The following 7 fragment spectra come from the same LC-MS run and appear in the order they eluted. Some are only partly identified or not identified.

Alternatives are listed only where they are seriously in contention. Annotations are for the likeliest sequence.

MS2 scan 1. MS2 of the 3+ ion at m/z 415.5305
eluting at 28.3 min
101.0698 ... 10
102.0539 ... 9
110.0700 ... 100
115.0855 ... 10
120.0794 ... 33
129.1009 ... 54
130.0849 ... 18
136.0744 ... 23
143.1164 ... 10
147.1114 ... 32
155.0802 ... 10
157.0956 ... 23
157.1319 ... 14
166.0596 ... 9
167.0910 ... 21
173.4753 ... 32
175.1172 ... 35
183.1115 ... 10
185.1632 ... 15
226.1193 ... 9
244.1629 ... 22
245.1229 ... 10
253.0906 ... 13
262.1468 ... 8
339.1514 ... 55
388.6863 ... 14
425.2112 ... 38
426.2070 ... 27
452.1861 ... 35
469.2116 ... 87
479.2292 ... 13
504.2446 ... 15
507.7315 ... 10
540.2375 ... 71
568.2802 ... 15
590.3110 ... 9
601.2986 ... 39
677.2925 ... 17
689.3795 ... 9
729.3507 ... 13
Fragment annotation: 110.0700 -> immonium H; 469.2116 -> b4; 540.2375 -> y4; 339.1514 -> y5^2; 425.2112 -> y3; 452.1861 -> b4-NH3; 175.1172 -> y1; 136.0744 -> immonium Y; 677.2925 -> y5; 568.2802 -> b5; 388.6863 -> y6^2; 253.0906 -> int. HD; 155.0802 -> int. GP; 245.1229 -> y2-NH3; 262.1468 -> y2
Leading candidate: (carb)-RGPDVHDYSR
Confidence in the match: probable
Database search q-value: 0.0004 | Source protein: Type I cytoskeletal 18 (ROHU_030168, A0A498L7I0) | Residues: 126-135 | Species: Labeo rohita

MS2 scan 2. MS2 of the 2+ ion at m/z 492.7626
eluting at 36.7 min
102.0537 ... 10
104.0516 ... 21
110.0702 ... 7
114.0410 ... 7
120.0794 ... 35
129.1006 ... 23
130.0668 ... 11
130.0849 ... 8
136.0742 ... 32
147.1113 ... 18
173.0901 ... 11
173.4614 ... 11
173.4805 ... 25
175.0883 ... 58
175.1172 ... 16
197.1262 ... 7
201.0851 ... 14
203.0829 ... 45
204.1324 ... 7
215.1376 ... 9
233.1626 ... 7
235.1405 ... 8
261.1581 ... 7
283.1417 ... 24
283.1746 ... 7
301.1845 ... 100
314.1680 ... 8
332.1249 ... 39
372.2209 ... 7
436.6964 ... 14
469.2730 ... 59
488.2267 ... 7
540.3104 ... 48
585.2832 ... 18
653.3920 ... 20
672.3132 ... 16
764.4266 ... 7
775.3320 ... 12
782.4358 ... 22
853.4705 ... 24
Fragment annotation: 301.1845 -> y3; 469.2730 -> y5; 175.0883 -> a2; 540.3104 -> y6; 203.0829 -> b2; 332.1249 -> b3; 853.4705 -> y9; 129.1006 -> y1-H2O; 782.4358 -> y8; 104.0516 -> immonium M; 653.3920 -> y7; 147.1113 -> y1; 201.0851 -> int. AE; 173.0901 -> int. AE-CO; 102.0537 -> immonium E; 314.1680 -> int. AEI; 235.1405 -> y5^2; 130.0849 -> y1-NH3; 283.1746 -> y3-H2O; 204.1324 -> y2; 764.4266 -> y8-H2O; 372.2209 -> y4
Leading candidate: MAEIAPAPGK
Confidence in the match: secure
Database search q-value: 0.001

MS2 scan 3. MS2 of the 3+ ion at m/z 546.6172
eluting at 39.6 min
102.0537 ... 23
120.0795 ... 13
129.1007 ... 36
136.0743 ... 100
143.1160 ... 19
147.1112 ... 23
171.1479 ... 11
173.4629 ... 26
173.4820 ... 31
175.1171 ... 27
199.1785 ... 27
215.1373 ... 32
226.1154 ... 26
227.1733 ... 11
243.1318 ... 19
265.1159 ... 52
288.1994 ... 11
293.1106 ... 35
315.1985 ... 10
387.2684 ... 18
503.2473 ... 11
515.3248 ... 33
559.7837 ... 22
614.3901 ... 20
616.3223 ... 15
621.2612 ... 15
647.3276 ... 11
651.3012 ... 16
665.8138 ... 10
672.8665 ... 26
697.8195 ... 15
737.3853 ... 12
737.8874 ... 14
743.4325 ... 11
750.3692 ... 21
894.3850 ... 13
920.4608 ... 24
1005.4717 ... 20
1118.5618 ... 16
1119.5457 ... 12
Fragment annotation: 136.0743 -> immonium Y; 265.1159 -> a2; 129.1007 -> y1-H2O; 293.1106 -> b2; 672.8665 -> y11^2; 147.1112 -> y1; 102.0537 -> immonium E; 559.7837 -> y9^2; 1005.4717 -> y8; 1118.5618 -> y9; 616.3223 -> y10^2; 737.8874 -> y12^2 M+1; 737.3853 -> y12^2; 503.2473 -> y8^2; 647.3276 -> y5
Leading candidate: YELIIDDKDKQEK selected as M+1
Confidence in the match: probable
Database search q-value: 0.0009

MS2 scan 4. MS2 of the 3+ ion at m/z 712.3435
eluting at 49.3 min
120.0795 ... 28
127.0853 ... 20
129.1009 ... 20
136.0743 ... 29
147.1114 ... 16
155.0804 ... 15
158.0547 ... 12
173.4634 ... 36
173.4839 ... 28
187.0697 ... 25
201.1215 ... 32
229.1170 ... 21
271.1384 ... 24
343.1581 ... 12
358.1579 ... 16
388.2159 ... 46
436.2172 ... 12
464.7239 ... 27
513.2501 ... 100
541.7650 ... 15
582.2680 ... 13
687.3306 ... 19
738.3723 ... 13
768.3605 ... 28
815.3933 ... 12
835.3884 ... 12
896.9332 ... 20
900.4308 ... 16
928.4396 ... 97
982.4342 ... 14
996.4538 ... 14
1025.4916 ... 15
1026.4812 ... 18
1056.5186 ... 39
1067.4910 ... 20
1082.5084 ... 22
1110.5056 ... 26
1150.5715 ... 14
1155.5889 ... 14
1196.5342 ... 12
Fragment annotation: 513.2501 -> y11^2; 928.4396 -> y10; 388.2159 -> y4; 201.1215 -> y2-NH3; 120.0795 -> immonium F; 464.7239 -> y10^2; 1110.5056 -> b13; 187.0697 -> b2; 1082.5084 -> y12; 229.1170 -> int. EV; 129.1009 -> y1-H2O; 896.9332 -> y20^2; 127.0853 -> int. GP-CO; 687.3306 -> y7; 147.1114 -> y1; 155.0804 -> int. GP; 1025.4916 -> y11; 541.7650 -> y12^2; 835.3884 -> b10; 343.1581 -> b4; 436.2172 -> int. PP(ox)GPA; 815.3933 -> y9
Leading candidate: GEVGPP(ox)GPAGFAGPP(ox)GANGQP(ox)GAK
Confidence in the match: outside chance

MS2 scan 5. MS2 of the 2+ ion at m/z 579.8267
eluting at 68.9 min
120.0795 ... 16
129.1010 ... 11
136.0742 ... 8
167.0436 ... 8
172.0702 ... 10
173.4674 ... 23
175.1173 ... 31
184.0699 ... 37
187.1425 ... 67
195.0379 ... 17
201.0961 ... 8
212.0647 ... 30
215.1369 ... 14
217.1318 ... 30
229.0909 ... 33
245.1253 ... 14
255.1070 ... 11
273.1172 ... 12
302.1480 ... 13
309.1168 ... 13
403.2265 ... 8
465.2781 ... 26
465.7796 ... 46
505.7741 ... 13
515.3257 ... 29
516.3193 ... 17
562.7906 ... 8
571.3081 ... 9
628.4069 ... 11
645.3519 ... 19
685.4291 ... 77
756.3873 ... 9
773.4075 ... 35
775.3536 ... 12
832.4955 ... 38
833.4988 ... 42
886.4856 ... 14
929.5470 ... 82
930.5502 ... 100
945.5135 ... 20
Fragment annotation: 930.5502 -> y8 M+1; 929.5470 -> y8; 685.4291 -> y6; 465.7796 -> y8^2 M+1; 833.4988 -> y7 M+1; 832.4955 -> y7; 229.0909 -> b2; 175.1173 -> y1; 212.0647 -> b2-NH3; 515.3257 -> y4; 465.2781 -> y8^2; 120.0795 -> immonium F; 309.1168 -> b3-NH3; 302.1480 -> int. PFG; 628.4069 -> y5; 201.0961 -> a2
Leading candidate: NNPFGIQVIR selected as M+1
Confidence in the match: secure
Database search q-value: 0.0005 | Source protein: alpha-glucosidase (ROHU_027176, A0A498MAV4) | Residues: 1048-1057 | Species: Labeo rohita

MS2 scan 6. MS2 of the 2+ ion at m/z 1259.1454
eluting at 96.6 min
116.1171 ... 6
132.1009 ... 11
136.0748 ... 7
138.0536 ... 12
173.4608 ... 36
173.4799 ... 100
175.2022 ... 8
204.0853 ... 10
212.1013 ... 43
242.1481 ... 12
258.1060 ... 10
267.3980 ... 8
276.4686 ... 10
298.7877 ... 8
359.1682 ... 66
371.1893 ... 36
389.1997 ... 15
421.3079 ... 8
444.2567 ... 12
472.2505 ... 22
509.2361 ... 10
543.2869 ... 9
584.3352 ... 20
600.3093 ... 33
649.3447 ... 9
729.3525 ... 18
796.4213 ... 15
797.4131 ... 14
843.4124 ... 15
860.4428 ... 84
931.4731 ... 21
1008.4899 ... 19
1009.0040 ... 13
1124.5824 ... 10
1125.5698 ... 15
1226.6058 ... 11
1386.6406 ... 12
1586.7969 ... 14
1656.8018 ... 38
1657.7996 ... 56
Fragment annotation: 860.4428 -> y7; 359.1682 -> int. PNF; 1657.7996 -> b16 M+1; 1656.8018 -> b16; 371.1893 -> y3-H2O; 600.3093 -> int. PNFLQ; 472.2505 -> int. PNFL; 931.4731 -> y8; 584.3352 -> b5; 729.3525 -> int. PNFLQE; 389.1997 -> y3; 843.4124 -> y7-NH3; 796.4213 -> b7; 132.1009 -> y1; 1124.5824 -> b11; 649.3447 -> y5
Leading candidate: KLNVEPDGTGLTC(cam)SLAPNFLQEL selected as M+1
Confidence in the match: probable
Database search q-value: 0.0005

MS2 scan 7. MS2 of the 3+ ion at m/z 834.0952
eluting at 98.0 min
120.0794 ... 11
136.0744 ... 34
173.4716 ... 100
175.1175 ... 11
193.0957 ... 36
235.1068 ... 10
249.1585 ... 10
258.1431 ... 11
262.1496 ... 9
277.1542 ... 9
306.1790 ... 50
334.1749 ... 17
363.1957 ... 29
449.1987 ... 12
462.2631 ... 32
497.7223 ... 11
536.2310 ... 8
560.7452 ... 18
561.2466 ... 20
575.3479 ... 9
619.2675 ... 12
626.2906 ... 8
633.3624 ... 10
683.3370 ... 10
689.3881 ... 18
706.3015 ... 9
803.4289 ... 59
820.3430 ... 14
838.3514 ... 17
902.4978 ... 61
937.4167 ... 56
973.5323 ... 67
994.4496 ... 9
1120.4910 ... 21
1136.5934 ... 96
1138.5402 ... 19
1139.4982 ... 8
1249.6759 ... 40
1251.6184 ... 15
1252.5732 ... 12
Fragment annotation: 1136.5934 -> y10; 973.5323 -> y9; 902.4978 -> y8; 803.4289 -> y7; 937.4167 -> b8; 306.1790 -> a2; 1249.6759 -> y11; 193.0957 -> a1; 136.0744 -> immonium Y; 462.2631 -> y4; 363.1957 -> y3; 1120.4910 -> b11-H2O; 689.3881 -> y6; 838.3514 -> b7; 334.1749 -> b2; 820.3430 -> b7-H2O; 619.2675 -> b5-H2O; 449.1987 -> b3; 175.1175 -> y1; 258.1431 -> int. SGI; 249.1585 -> int. IY-CO; 235.1068 -> int. YA; 994.4496 -> b9; 575.3479 -> y5; 262.1496 -> y2; 277.1542 -> int. IY; 706.3015 -> b6-H2O; 536.2310 -> b4
Leading candidate: (cam)-YLDSTSNVGSGIIYAVNNIVTSR
Confidence in the match: favoured

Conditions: The sample comes from Labeo rohita. Recorded for this sample: material: intestine tissue; treatment: vehicle (PBS injection); time: 48 hours post infection. Digestion protease: trypsin. Tandem mass spectra were obtained on Orbitrap Fusion by means of HCD fragmentation.